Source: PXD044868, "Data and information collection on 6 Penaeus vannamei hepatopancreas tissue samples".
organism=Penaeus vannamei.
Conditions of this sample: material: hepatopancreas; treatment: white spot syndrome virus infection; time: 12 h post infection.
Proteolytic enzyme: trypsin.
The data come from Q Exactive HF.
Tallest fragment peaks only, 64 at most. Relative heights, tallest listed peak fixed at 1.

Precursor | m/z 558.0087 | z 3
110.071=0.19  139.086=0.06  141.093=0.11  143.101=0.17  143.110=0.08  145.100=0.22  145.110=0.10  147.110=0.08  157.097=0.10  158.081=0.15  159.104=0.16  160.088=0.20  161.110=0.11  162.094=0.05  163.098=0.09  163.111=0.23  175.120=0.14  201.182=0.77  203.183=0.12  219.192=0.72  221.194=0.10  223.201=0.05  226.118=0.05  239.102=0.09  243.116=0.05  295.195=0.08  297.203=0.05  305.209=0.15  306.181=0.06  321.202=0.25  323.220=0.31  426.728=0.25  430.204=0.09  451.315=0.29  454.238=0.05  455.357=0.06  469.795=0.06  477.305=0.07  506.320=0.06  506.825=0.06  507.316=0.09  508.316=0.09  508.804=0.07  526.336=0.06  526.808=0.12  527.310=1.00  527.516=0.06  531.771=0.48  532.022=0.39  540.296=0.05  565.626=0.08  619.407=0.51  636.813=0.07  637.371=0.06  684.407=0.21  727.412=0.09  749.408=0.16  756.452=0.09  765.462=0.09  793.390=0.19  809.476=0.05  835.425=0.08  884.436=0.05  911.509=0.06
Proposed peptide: (+304.21)-SK(+304.21)NDPAK(+304.21)
Estimated confidence: 75%
Alternative assignments: none in contention
Neutral mass: 1671.004 Da
Interpreted peaks:
110.071=0.19[none]  139.086=0.06[none]  141.093=0.11[none]  143.101=0.17[none]  143.110=0.08[none]  145.100=0.22[none]  145.110=0.10[none]  147.110=0.08[none]  157.097=0.10[none]  158.081=0.15[none]  159.104=0.16[none]  160.088=0.20[none]  161.110=0.11[none]  162.094=0.05[none]  163.098=0.09[none]  163.111=0.23[none]  175.120=0.14[none]  201.182=0.77[none]  203.183=0.12[none]  219.192=0.72[none]  221.194=0.10[none]  223.201=0.05[none]  226.118=0.05[none]  239.102=0.09[none]  243.116=0.05[none]  295.195=0.08[none]  297.203=0.05[none]  305.209=0.15[none]  306.181=0.06[none]  321.202=0.25[none]  323.220=0.31[none]  426.728=0.25[none]  430.204=0.09[none]  451.315=0.29[y1]  454.238=0.05[none]  455.357=0.06[none]  469.795=0.06[b3^2]  477.305=0.07[none]  506.320=0.06[none]  506.825=0.06[none]  507.316=0.09[none]  508.316=0.09[none]  508.804=0.07[none]  526.336=0.06[none]  526.808=0.12[none]  527.310=1.00[b4^2]  527.516=0.06[none]  531.771=0.48[none]  532.022=0.39[none]  540.296=0.05[none]  565.626=0.08[none]  619.407=0.51[y3]  636.813=0.07[none]  637.371=0.06[none]  684.407=0.21[none]  727.412=0.09[none]  749.408=0.16[none]  756.452=0.09[none]  765.462=0.09[none]  793.390=0.19[none]  809.476=0.05[none]  835.425=0.08[none]  884.436=0.05[none]  911.509=0.06[none]